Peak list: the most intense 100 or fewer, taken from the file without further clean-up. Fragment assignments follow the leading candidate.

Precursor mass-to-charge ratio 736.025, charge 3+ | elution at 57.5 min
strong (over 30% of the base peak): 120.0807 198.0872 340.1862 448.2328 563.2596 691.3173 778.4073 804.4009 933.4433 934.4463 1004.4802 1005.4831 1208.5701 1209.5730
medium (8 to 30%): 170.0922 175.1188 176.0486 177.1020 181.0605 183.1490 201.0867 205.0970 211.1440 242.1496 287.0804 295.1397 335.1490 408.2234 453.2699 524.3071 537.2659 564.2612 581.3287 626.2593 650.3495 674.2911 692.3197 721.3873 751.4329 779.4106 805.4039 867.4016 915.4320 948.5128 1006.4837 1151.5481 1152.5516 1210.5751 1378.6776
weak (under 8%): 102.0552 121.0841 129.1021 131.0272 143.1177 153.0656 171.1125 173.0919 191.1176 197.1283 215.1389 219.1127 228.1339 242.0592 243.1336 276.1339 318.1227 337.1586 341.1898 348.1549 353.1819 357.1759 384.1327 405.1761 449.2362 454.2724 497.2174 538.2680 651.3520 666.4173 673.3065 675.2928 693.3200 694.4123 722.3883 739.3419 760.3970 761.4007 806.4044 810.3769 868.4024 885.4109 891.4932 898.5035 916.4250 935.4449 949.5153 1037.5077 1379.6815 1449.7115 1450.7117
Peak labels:
y1 175.1188
y2 335.1490
y3 448.2328
y4 563.2596
y5 691.3173
y6 804.4009
y7 933.4433
y8 1004.4802
y9 1151.5481
y10 1208.5701
y12 1378.6776
y13 1449.7115
b8 885.4109
y2-NH3 318.1227
y5-H2O 673.3065
y5-NH3 674.2911
y5-H2O++ 337.1586
y7-H2O 915.4320
b3-H2O 384.1327
b4-H2O 497.2174
b5-H2O 626.2593
b6-H2O 739.3419
b7-H2O 810.3769
b8-H2O 867.4016
b10-H2O 1037.5077
internal GL-CO 143.1177
internal GL 171.1125
internal AE-CO 173.0919
internal GF-CO 177.1020
internal FA-CO 191.1176
internal AE 201.0867
internal GF 205.0970
internal LE-CO 215.1389
internal FA 219.1127
internal GLG 228.1339
internal LQ 242.1496
internal LE 243.1336
internal GFA 276.1339
internal FAE 348.1549
internal LQD 357.1759
internal GFAE 405.1761
imm. E 102.0552
imm. F 120.0807
imm. F iso1 121.0841
y3 iso1 449.2362
y4 iso1 564.2612
y5-NH3 iso1 675.2928
y5 iso1 692.3197
y5 iso2 693.3200
y6 iso1 805.4039
y6 iso2 806.4044
b8-H2O iso1 868.4024
y7 iso1 934.4463
y7 iso2 935.4449
y8 iso1 1005.4831
y8 iso2 1006.4837
y9 iso1 1152.5516
y10 iso1 1209.5730
y10 iso2 1210.5751
y12 iso1 1379.6815
y13 iso1 1450.7117
Best match: C(cam)QP(ox)LELAGLGFAELQDLC(cam)R
Confidence: moderate, 70%
Precursor neutral mass: 2205.053 Da

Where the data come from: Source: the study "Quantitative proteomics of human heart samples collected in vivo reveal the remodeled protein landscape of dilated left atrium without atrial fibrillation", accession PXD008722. Sample: Homo sapiens. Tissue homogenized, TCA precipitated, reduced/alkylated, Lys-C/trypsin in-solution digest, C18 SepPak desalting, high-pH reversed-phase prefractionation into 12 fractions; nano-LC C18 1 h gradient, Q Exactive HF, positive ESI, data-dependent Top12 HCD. The sample: material: right atrium biopsy; clinical group: mitral valve regurgitation; fraction: 4. enzyme=trypsin. Which fragmentation method? HCD.